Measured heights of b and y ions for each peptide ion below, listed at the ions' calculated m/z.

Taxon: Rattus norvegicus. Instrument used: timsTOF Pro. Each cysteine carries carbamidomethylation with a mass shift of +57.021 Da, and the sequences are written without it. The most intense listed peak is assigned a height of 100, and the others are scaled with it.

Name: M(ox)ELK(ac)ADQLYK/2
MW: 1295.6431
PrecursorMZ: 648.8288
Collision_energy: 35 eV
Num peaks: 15
277.085 79 b(2)
310.176 40 y(2)
390.169 100 b(3)
423.260 62 y(3)
551.319 44 y(4)
560.275 23 b(4)
631.312 38 b(5)
666.346 54 y(5)
737.383 60 y(6)
746.339 17 b(6)
874.398 48 b(7)
907.488 41 y(7)
987.482 43 b(8)
1020.572 57 y(8)
1150.545 35 b(9)

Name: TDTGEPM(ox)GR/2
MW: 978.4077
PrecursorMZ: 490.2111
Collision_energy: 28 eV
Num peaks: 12
217.082 30 b(2)
232.140 60 y(2)
318.130 37 b(3)
375.151 39 b(4)
379.176 50 y(3)
476.229 78 y(4)
504.194 43 b(5)
601.246 30 b(6)
605.271 100 y(5)
662.293 55 y(6)
763.340 55 y(7)
878.367 55 y(8)

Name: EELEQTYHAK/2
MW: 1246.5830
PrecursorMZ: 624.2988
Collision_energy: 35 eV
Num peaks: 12
259.092 67 b(2)
372.177 56 b(3)
501.219 58 b(4)
518.272 99 y(4)
619.320 100 y(5)
629.278 26 b(5)
730.325 35 b(6)
747.378 100 y(6)
876.421 82 y(7)
989.505 71 y(8)
1030.448 39 b(8)
1101.485 90 b(9)

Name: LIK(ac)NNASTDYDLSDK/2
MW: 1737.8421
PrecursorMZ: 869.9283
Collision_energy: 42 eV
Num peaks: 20
227.175 82 b(2)
262.140 47 y(2)
349.172 58 y(3)
397.281 54 b(3)
462.256 45 y(4)
511.324 58 b(4)
577.283 100 y(5)
625.367 43 b(5)
696.404 25 b(6)
740.346 93 y(6)
783.436 31 b(7)
855.373 58 y(7)
956.421 60 y(8)
999.511 43 b(9)
1043.453 30 y(9)
1114.490 76 y(10)
1228.533 32 y(11)
1277.601 40 b(11)
1342.576 19 y(12)
1512.681 35 y(13)

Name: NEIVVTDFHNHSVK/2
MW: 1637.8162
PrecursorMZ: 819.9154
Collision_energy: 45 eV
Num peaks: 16
244.093 43 b(2)
357.177 100 b(3)
456.245 93 b(4)
470.272 32 y(4)
555.314 37 b(5)
584.315 72 y(5)
656.361 34 b(6)
721.374 46 y(6)
771.388 26 b(7)
868.442 53 y(7)
983.469 46 y(8)
1084.517 60 y(9)
1169.559 43 b(10)
1183.585 23 y(10)
1282.654 28 y(11)
1395.738 31 y(12)

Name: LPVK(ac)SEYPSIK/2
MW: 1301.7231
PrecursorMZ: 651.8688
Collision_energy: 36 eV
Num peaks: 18
211.144 30 b(2)
260.197 52 y(2)
310.213 6 b(3)
347.229 69 y(3)
444.282 100 y(4)
480.318 74 b(4)
567.350 46 b(5)
607.345 74 y(5)
696.393 41 b(6)
736.388 47 y(6)
823.420 60 y(7)
859.456 52 b(7)
956.509 6 b(8)
993.525 72 y(8)
1043.541 36 b(9)
1092.594 58 y(9)
1156.625 14 b(10)
1189.646 28 y(10)

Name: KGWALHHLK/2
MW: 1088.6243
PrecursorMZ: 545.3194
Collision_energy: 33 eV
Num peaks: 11
260.197 65 y(2)
372.203 100 b(3)
397.256 70 y(3)
534.315 77 y(4)
556.324 59 b(5)
693.383 65 b(6)
718.436 63 y(6)
830.442 87 b(7)
904.515 53 y(7)
943.526 70 b(8)
961.537 31 y(8)

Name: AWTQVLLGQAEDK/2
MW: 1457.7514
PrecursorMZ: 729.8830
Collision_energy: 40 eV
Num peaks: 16
258.124 58 b(2)
262.140 33 y(2)
359.171 57 b(3)
391.182 43 y(3)
462.219 50 y(4)
487.230 89 b(4)
586.298 61 b(5)
590.278 94 y(5)
647.299 100 y(6)
699.382 26 b(6)
760.384 70 y(7)
812.466 8 b(7)
873.468 71 y(8)
972.536 91 y(9)
1100.595 35 y(10)
1201.642 35 y(11)

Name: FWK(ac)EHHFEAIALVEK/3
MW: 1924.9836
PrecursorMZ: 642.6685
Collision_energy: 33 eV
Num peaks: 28
276.155 69 y(2)
334.155 29 b(2)
375.224 41 y(3)
454.214 40 b(6)++
488.308 27 y(4)
504.261 31 b(3)
527.748 38 b(7)++
559.345 44 y(5)
578.822 76 y(10)++
592.270 59 b(8)++
627.788 43 b(9)++
633.303 28 b(4)
647.351 51 y(11)++
672.429 35 y(6)
684.330 33 b(10)++
711.872 31 y(12)++
719.849 32 b(11)++
743.466 19 y(7)
770.362 42 b(5)
776.391 12 b(12)++
796.925 100 y(13)++
825.925 25 b(13)++
872.509 30 y(8)
889.965 59 y(14)++
890.446 49 b(14)++
907.421 17 b(6)
1019.577 23 y(9)
1156.636 9 y(10)

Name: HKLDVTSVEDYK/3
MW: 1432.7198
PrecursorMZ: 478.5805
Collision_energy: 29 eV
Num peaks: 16
310.176 24 y(2)
379.245 7 b(3)
391.214 59 b(7)++
425.203 31 y(3)
494.272 71 b(4)
554.246 82 y(4)
562.783 59 b(10)++
593.341 58 b(5)
653.314 61 y(5)
694.388 46 b(6)
740.346 100 y(6)
781.420 41 b(7)
841.394 30 y(7)
880.489 37 b(8)
940.462 6 y(8)
1124.558 31 b(10)

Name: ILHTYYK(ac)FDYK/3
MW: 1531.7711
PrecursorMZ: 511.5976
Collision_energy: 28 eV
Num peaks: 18
286.639 75 y(4)++
310.176 65 y(2)
364.234 85 b(3)
371.692 87 y(5)++
425.203 39 y(3)
465.282 39 b(4)
572.271 100 y(4)
612.308 67 b(9)++
628.345 52 b(5)
653.809 53 y(9)++
710.351 39 y(10)++
742.377 52 y(5)
791.409 72 b(6)
905.440 22 y(6)
961.514 18 b(7)
1068.504 48 y(7)
1169.551 32 y(8)
1223.609 8 b(9)

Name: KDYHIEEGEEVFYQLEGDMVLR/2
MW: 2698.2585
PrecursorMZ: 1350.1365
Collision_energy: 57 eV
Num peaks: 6
387.271 100 y(3)
518.312 28 y(4)
657.336 34 b(5)
690.360 68 y(6)
915.421 28 b(7)
1230.527 55 b(10)

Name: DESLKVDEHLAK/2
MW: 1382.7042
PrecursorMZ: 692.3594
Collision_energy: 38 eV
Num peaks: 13
332.109 60 b(3)
468.293 57 y(4)
573.288 36 b(5)
597.336 42 y(5)
672.356 100 b(6)
712.362 51 y(6)
787.383 58 b(7)
811.431 81 y(7)
916.426 73 b(8)
939.526 53 y(8)
1053.485 50 b(9)
1139.642 21 y(10)
1166.569 40 b(10)

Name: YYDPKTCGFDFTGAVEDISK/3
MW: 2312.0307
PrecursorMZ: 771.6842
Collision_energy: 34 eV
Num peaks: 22
327.134 88 b(2)
442.161 46 b(3)
460.240 79 y(9)++
462.256 84 y(4)
493.208 38 b(8)++
533.774 100 y(10)++
566.742 59 b(9)++
591.288 59 y(11)++
591.298 57 y(5)
697.790 66 b(11)++
861.877 60 b(15)++
919.473 58 y(9)
926.398 54 b(16)++
928.387 46 b(7)
936.446 30 y(17)++
985.408 18 b(8)
993.959 89 y(18)++
1066.542 99 y(10)
1075.491 52 y(19)++
1083.970 58 b(19)++
1132.477 67 b(9)
1247.504 52 b(10)